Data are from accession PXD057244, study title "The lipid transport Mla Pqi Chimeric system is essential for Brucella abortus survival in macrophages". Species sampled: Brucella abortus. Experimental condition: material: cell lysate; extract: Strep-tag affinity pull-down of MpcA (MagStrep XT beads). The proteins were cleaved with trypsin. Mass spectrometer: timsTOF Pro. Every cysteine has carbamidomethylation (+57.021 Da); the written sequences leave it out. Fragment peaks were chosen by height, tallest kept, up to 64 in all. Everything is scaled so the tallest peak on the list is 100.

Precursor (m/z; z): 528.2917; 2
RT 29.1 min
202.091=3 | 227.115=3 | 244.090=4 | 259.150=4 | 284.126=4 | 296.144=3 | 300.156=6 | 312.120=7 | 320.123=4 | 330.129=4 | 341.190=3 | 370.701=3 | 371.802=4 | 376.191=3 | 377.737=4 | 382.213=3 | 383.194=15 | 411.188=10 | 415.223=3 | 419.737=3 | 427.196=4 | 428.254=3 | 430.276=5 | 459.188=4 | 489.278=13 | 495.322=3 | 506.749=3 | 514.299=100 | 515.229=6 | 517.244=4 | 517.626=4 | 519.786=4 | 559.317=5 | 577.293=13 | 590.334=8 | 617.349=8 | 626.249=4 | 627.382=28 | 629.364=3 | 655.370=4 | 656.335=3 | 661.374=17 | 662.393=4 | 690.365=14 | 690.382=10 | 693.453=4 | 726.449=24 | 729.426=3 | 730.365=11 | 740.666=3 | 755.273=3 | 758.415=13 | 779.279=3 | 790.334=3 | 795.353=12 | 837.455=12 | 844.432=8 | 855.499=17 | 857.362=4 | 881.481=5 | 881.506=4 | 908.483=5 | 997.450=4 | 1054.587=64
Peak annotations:
internal AEV: 300.156
b3-H2O: 312.120
b3: 330.129
b4-H2O: 411.188
y7-NH3^2: 419.737
y7^2: 428.254
y4: 514.299
y5: 627.382
y6: 726.449
y7: 855.499
Matches:
  EAEVIPLER [very high, 99%]
PTMs: none | Formula: C46H78N12O16 | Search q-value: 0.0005 | Species: Brucella abortus | Neutral mass: 1054.569 Da